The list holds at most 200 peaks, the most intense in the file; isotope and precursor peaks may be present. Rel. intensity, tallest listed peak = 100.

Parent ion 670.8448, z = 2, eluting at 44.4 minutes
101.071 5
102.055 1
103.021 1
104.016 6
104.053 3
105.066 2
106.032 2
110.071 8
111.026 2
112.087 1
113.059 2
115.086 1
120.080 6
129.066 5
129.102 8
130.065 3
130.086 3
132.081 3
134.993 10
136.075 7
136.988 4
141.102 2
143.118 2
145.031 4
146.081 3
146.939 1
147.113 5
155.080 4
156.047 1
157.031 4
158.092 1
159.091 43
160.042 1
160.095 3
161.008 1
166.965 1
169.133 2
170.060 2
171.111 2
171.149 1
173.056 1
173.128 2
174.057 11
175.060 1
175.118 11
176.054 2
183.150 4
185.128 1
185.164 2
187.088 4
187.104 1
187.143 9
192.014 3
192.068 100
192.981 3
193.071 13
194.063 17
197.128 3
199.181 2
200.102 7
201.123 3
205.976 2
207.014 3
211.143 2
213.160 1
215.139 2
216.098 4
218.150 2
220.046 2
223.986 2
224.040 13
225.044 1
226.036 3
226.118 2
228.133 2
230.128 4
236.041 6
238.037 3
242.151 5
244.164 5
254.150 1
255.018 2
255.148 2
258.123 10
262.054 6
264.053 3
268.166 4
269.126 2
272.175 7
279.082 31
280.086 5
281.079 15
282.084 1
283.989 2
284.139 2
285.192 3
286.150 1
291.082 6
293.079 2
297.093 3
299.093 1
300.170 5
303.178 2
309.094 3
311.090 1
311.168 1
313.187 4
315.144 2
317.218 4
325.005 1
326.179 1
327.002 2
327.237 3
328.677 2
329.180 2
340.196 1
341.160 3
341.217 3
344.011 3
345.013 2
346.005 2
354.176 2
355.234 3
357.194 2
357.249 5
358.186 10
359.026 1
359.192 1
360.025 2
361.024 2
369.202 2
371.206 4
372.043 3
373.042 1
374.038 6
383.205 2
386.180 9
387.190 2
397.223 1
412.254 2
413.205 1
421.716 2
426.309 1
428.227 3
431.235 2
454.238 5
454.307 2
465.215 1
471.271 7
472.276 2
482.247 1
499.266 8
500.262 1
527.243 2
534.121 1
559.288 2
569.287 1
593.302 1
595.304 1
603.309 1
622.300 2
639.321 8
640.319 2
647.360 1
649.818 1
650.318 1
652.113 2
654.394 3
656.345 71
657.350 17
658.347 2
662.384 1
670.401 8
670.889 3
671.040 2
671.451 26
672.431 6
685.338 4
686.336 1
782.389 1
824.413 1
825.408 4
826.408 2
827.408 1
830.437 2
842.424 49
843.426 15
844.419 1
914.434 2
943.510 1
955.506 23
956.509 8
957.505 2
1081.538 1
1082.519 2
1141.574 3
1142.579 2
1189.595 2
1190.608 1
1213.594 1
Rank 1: GAAWLWPQQQR [0.99]
Elemental formula: C62H89N19O15
Explained intensity: 35%
Bond coverage: 9 of 10
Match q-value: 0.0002
Peak labels:
- y1, 175.118
- y2, 303.178
- y3, 431.235
- y4, 559.288
- y5, 656.345
- y5++, 328.677
- y6, 842.424
- y6++, 421.716
- y7, 955.506
- y8, 1141.574
- b2, 129.066
- b3, 200.102
- b4, 386.180
- b5, 499.266
- b6, 685.338
- b7, 782.389
- y1-NH3, 158.092
- y2-NH3, 286.150
- y5-NH3, 639.321
- y6-NH3, 825.408
- y6-NH3++, 413.205
- a2, 101.071
- a4, 358.186
- a5, 471.271
- a6, 657.350
- internal PQQ, 354.176
- internal AWL, 371.206
- internal LWP, 397.223
- immonium R-NH3, 112.087
- immonium W, 159.091
- immonium W iso1, 160.095
- a4 iso1, 359.192
- a5 iso1, 472.276
- y5-NH3 iso1, 640.319
- b6 iso1, 686.336
- y6-NH3 iso1, 826.408
- y6-NH3 iso2, 827.408
- y6 iso1, 843.426
- y7 iso1, 956.509
- y7 iso2, 957.505
- y8 iso1, 1142.579

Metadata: enzyme=trypsin. The measurements were made on Q Exactive HF.